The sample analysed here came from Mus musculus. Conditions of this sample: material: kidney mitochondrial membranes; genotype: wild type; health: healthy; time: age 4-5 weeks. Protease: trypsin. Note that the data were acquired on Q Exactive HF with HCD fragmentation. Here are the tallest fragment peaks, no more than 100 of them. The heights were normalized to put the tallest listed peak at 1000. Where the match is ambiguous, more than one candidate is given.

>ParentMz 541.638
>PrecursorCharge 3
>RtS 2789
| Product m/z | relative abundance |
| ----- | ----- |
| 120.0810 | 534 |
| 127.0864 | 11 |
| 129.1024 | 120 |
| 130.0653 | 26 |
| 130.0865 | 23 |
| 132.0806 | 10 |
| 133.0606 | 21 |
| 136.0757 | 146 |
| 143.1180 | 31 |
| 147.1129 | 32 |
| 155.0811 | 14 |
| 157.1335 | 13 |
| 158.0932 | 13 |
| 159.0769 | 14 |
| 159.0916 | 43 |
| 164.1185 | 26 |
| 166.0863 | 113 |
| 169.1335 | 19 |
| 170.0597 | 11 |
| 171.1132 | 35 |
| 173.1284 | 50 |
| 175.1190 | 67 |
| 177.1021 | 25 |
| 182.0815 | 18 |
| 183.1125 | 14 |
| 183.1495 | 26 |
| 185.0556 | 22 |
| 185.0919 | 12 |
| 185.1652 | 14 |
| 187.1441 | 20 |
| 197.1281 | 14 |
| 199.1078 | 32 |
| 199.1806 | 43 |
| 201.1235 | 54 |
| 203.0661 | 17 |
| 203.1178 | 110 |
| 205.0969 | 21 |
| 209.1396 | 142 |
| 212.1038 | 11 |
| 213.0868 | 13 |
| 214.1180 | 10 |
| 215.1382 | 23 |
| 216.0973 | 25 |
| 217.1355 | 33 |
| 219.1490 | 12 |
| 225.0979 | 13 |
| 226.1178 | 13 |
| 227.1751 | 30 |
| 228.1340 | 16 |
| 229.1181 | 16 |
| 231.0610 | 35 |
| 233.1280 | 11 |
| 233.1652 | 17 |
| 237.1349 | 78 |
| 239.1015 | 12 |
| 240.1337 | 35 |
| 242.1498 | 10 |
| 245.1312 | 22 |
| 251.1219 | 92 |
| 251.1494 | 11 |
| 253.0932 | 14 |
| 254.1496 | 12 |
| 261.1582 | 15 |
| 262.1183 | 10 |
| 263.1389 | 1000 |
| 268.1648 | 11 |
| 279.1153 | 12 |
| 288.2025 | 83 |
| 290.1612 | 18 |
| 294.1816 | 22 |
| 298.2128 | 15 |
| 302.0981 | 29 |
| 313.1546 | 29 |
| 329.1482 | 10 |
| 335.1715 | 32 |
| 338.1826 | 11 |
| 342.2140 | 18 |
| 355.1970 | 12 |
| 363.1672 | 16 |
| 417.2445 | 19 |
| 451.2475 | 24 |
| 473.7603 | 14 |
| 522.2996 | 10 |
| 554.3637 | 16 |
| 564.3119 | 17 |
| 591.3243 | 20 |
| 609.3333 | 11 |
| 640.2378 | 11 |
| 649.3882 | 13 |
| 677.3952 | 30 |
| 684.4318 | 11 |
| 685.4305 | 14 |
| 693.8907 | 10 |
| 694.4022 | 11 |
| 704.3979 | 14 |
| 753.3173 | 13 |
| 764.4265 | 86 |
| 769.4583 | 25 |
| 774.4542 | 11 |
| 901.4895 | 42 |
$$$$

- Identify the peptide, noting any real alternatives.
  HVATLSLHSLFELR
Estimated confidence: very high, 99%

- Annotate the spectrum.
  120.0810 is Imm-F, 209.1396 is a2, 764.4265 is y6, 288.2025 is y2, 237.1349 is b2, 175.1190 is y1, 901.4895 is y7, 677.3952 is y5, 451.2475 is y7^2+, 591.3243 is b6-H2O, 417.2445 is y3, 290.1612 is b3-H2O, 564.3119 is y4, 473.7603 is b9^2+, 704.3979 is b7-H2O, 158.0932 is y1-NH3, 609.3333 is b6, 338.1826 is int(SLH), 522.2996 is b5, 693.8907 is y12^2+

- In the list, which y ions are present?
  y1, y2, y3, y4, y5, y6, y7 and y12.